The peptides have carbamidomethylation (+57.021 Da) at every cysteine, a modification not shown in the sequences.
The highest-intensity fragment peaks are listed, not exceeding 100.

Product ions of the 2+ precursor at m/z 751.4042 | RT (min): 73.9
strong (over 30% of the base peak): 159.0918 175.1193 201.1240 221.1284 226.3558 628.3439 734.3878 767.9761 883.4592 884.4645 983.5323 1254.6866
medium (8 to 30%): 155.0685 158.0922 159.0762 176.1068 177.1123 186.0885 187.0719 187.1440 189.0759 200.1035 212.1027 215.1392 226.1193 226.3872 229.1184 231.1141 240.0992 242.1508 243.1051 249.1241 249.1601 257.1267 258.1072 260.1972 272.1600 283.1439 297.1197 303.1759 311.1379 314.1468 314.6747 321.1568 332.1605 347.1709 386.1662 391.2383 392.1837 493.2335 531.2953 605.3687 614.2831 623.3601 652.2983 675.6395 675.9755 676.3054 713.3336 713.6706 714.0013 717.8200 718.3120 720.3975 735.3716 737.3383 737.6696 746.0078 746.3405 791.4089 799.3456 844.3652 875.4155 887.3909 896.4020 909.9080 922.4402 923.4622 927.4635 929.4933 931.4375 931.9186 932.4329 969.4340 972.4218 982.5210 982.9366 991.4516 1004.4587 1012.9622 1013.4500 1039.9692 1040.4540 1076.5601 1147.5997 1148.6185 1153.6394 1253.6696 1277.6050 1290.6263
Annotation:
260.1972 y2
391.2383 y3
605.3687 y5
720.3975 y6
883.4592 y7
982.5210 y8
1253.6696 y11
249.1241 b2
231.1141 b2-H2O
332.1605 b3-H2O
221.1284 a2
Best match: FTTGLVYDTLMLK (highly likely, 90%)
Mods: none; Theoretical neutral mass: 1500.7898 Da; Mass error: +2.7 ppm; Share of listed intensity explained: 11%; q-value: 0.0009; Source protein: Histone deacetylase 4 (HDAC4, P56524); Position in protein: 652-664; Taxon: Homo sapiens; Neutral mass: 1500.794 Da; Residues the ladder does not order: F1-T2, T3-L5, T9-L10, L12-K13

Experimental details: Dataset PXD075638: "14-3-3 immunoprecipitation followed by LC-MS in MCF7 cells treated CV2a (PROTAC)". The sample was obtained from Homo sapiens. Enzymatic digestion was performed using trypsin. MS2 spectra: HCD, acquired on Orbitrap Exploris 480.